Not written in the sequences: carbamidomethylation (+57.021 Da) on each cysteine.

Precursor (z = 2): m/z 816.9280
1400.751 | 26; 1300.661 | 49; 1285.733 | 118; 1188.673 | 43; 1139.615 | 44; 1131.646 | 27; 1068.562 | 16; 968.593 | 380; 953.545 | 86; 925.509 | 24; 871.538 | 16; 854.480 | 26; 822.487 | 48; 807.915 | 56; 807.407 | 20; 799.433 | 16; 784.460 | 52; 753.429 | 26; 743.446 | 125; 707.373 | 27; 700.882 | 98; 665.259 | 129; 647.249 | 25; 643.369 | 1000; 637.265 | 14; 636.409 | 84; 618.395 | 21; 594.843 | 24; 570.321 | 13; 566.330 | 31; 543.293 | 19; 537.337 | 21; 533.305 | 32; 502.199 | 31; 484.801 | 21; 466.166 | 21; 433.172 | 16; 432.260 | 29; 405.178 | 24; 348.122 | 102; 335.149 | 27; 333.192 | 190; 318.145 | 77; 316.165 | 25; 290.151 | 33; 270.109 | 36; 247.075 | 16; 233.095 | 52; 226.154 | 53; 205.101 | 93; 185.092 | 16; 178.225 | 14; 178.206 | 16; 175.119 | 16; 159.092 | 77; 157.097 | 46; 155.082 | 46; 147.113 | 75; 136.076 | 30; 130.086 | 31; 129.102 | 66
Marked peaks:
y1-H2O: 129.102
y1-NH3: 130.086
immonium Y: 136.076
y1: 147.113
int. PG: 155.082
immonium W: 159.092
a2: 205.101
int. PK: 226.154
b2: 233.095
int. MD: 247.075
int. DPG: 270.109
y2-NH3: 316.165
int. PGY: 318.145
y2: 333.192
b3: 348.122
y3: 432.260
int. DPGY: 433.172
y8 2+: 484.801
b5: 502.199
y4: 533.305
int. PKPIT: 537.337
int. PGYPK: 543.293
y9 2+: 566.330
y10 2+: 594.843
int. PKPITV: 636.409
a6: 637.265
y11 2+: 643.369
b6-H2O: 647.249
b6: 665.259
y12 2+: 700.882
y6: 743.446
precursor-H2O 2+: 807.915
y7: 871.538
y8: 968.593
y9: 1131.646
y10: 1188.673
y11: 1285.733
b12: 1300.661
y12: 1400.751
Best candidate: TMDPGYPKPITVWK [99%]
Modifications: none
Formula: C77H117N17O20S
Error: +2.0 ppm
Intensity explained: 84%

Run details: Experimental condition: run type: standard; material: synthetic tryptic peptide pool. Data were collected with HCD fragmentation on Orbitrap Fusion ETD. The peptides are synthetic standards.